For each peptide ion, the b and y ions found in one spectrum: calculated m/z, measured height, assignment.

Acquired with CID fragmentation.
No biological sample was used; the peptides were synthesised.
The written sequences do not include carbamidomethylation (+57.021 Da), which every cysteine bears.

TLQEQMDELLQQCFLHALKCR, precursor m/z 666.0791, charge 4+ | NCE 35
> 215.139 23 [b2+]
> 525.275 15 [y12+++]
> 562.969 15 [y13+++]
> 600.299 15 [b5+]
> 602.808 31 [y9++]
> 605.983 8 [y14+++]
> 644.326 23 [y15+++]
> 647.366 15 [y5+]
> 688.006 46 [y16+++]
> 730.866 85 [y11++]
> 731.339 100 [b6+]
> 773.706 38 [y18+++]
> 787.408 54 [y12++]
> 843.950 23 [y13++]
> 908.471 15 [y14++]
> 965.985 23 [y15++]
> 975.409 15 [b8+]
> 1031.505 15 [y16++]
> 1088.493 15 [b9+]
> 1095.534 15 [y17++]